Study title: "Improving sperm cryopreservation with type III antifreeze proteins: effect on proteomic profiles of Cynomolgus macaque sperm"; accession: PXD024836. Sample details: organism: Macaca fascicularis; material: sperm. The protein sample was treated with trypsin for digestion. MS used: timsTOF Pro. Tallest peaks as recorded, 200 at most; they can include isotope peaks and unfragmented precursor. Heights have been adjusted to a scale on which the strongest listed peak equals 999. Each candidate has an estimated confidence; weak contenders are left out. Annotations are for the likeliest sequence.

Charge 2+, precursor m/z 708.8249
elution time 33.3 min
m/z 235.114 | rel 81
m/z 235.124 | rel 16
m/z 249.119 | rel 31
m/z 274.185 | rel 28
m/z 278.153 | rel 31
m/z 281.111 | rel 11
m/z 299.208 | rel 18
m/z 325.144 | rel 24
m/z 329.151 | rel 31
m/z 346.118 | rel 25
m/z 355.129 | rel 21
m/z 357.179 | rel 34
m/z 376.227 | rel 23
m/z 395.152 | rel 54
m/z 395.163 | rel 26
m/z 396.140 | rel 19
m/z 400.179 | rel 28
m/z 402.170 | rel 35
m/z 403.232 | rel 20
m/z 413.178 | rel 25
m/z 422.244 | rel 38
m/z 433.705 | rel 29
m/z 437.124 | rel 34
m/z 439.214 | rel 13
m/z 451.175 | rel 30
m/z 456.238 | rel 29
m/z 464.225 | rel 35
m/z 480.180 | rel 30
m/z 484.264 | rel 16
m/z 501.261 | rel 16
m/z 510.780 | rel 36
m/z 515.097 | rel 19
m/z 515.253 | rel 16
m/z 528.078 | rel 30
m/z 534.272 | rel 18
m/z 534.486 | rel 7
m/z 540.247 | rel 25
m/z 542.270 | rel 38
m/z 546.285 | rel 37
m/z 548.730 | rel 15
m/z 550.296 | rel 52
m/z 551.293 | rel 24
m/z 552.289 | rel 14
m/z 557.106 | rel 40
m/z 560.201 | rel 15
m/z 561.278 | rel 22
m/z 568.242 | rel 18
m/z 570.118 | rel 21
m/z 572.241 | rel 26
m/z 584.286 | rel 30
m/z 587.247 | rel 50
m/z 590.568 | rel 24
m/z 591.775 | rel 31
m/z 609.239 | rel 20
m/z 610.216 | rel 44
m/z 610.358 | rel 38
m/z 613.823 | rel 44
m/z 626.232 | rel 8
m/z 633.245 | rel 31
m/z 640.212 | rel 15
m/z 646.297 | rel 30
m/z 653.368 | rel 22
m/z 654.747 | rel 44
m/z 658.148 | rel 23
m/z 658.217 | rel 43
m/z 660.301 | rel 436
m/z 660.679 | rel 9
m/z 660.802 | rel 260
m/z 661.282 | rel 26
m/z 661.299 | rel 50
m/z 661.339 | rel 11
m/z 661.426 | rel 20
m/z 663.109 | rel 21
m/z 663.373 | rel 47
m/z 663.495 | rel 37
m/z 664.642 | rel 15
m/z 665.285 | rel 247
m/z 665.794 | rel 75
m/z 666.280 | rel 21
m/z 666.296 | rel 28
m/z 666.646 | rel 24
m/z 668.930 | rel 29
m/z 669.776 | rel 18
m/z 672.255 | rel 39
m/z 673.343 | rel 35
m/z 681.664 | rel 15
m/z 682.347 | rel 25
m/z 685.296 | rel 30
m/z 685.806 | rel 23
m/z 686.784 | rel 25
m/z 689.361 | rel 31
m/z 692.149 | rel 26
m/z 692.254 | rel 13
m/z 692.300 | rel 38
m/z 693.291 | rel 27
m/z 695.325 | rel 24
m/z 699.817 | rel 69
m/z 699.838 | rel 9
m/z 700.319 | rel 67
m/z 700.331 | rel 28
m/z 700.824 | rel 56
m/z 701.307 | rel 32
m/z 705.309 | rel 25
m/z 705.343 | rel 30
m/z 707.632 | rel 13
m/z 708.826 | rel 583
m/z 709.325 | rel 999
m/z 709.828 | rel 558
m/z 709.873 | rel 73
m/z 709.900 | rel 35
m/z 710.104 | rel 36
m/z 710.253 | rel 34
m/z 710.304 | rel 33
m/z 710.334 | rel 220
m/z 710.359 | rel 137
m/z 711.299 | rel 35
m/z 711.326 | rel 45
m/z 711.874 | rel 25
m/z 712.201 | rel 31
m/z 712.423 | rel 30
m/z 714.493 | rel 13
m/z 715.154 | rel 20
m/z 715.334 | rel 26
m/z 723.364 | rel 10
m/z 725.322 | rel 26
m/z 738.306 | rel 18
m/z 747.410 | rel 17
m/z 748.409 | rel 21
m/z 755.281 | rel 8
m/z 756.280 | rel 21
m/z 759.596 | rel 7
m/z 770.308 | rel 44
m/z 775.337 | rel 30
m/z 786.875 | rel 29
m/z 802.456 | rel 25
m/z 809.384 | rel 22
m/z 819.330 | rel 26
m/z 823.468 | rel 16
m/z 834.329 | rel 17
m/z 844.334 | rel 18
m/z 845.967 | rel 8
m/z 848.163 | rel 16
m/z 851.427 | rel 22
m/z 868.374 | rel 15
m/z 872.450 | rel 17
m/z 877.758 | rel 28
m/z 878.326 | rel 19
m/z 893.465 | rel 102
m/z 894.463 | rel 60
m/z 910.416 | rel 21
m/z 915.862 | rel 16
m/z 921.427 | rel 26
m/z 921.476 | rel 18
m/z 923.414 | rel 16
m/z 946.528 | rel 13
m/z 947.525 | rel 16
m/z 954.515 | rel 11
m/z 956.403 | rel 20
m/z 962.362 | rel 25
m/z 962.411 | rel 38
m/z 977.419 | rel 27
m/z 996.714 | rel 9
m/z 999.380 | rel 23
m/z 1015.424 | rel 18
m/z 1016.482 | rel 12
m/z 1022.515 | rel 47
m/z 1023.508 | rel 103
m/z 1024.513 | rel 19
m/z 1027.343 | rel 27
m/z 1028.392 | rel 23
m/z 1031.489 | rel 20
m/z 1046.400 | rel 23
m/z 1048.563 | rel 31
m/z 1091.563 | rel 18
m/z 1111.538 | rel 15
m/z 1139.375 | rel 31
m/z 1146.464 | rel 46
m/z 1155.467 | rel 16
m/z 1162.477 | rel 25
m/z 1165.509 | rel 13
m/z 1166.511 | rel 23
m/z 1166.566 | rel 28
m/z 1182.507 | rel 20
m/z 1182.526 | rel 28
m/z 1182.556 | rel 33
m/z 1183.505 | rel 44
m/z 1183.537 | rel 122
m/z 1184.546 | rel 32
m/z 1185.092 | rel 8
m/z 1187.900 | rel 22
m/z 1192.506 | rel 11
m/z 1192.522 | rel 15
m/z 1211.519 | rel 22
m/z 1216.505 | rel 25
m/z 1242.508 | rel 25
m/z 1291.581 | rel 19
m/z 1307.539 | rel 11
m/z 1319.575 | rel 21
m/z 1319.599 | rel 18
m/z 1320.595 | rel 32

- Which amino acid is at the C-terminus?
  That is arginine (R).

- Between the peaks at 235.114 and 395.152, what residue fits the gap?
  For a gap of 160.038, the match is cysteine (C) with carbamidomethylation, with residue mass 160.031.

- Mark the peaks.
  * 235.114 = b2
* 274.185 = y2
* 395.152 = b3
* 403.232 = y3
* 550.296 = y4
* 572.241 = b9^2
* 591.775 = y9^2
* 660.301 = y10^2
* 660.802 = y10^2 M+1
* 661.299 = y10^2 M+2
* 663.373 = y5
* 699.817 = precursor-H2O^2
* 700.319 = precursor-H2O^2 M+1
* 700.331 = precursor-NH3^2
* 700.824 = precursor-H2O^2 M+2
* 708.826 = precursor^2
* 709.325 = precursor^2 M+1
* 709.828 = precursor^2 M+2
* 893.465 = y7
* 894.463 = y7 M+1
* 1022.515 = y8
* 1165.509 = y9-NH3
* 1182.556 = y9
* 1319.599 = y10

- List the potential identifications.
  PHC(cam)ETEIFEVR, 0.99

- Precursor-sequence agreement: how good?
  The mass error is -10.7 ppm, as the calculated m/z is 708.8325.

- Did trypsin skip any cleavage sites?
  None.